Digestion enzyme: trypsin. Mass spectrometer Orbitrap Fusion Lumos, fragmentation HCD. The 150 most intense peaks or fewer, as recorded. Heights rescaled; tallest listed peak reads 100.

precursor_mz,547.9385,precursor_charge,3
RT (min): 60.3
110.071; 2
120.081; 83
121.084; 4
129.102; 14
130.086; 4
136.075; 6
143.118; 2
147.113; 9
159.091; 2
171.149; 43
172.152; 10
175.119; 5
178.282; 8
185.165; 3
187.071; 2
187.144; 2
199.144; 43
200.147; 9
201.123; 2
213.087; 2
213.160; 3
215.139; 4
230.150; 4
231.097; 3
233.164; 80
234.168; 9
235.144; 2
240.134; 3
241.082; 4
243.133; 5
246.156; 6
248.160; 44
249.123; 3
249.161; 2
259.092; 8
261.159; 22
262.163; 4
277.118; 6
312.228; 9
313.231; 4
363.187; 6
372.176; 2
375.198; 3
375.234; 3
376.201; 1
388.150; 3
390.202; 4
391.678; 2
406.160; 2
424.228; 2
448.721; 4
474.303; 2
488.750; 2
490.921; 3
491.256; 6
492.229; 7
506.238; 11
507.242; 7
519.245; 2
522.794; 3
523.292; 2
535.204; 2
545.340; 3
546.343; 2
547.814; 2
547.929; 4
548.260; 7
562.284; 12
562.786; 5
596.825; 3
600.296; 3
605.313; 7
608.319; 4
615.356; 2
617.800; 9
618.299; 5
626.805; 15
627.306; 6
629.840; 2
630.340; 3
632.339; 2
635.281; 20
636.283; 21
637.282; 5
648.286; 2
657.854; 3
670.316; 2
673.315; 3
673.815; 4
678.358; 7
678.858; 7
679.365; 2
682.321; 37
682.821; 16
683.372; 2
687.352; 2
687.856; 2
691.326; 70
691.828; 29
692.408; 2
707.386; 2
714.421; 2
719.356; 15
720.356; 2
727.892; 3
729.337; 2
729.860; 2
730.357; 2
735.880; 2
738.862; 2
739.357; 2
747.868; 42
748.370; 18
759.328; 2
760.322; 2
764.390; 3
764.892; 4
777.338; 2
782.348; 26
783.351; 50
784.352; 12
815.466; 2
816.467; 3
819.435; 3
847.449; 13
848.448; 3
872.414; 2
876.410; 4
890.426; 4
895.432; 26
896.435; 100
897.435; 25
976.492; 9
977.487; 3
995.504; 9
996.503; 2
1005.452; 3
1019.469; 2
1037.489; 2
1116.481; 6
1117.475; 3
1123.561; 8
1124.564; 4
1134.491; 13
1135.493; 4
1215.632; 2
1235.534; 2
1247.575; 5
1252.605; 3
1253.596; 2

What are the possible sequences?
FLEEFEKNLEDTK
Reliability: high

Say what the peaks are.
147.113 y1 +K | 248.160 y2 +T | 363.187 y3 +D | 492.229 y4 +E | 605.313 y5 +L | 719.356 y6 +N | 847.449 y7 +K | 424.228 y7^2 | 976.492 y8 +E | 488.750 y8^2 | 1123.561 y9 +F | 562.284 y9^2 | 1252.605 y10 +E | 626.805 y10^2 | 691.326 y11^2 +E | 747.868 y12^2 +L | 261.159 b2 +FL | 390.202 b3 +E | 519.245 b4 +E | 1037.489 b8 | 129.102 y1-18 | 130.086 y1-17 | 230.150 y2-18 | 617.800 y10-18^2 | 682.321 y11-18^2 | 738.862 y12-18^2 | 777.338 b6-18 | 233.164 a2 | 215.139 int LE-28 | 231.097 int EE-28 | 241.082 int EE-18 | 243.133 int LE | 249.123 int EF-28 | 259.092 int EE | 277.118 int EF | 372.176 int LEE | 388.150 int EEF-18 | 406.160 int EEF | 535.204 int EEFE | 120.081 imm. F | 121.084 imm. F iso1 | 234.168 a2 iso1 | 249.161 y2 iso1 | 262.163 b2 iso1 | 562.786 y9^2 iso1 | 618.299 y10-18^2 iso1 | 627.306 y10^2 iso1 | 682.821 y11-18^2 iso1 | 691.828 y11^2 iso1 | 720.356 y6 iso1 | 739.357 y12-18^2 iso1 | 748.370 y12^2 iso1 | 848.448 y7 iso1 | 977.487 y8 iso1 | 1124.564 y9 iso1

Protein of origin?
Rap guanine nucleotide exchange factor 6 (RAPGEF6, Q8TEU7), residues 498 to 510.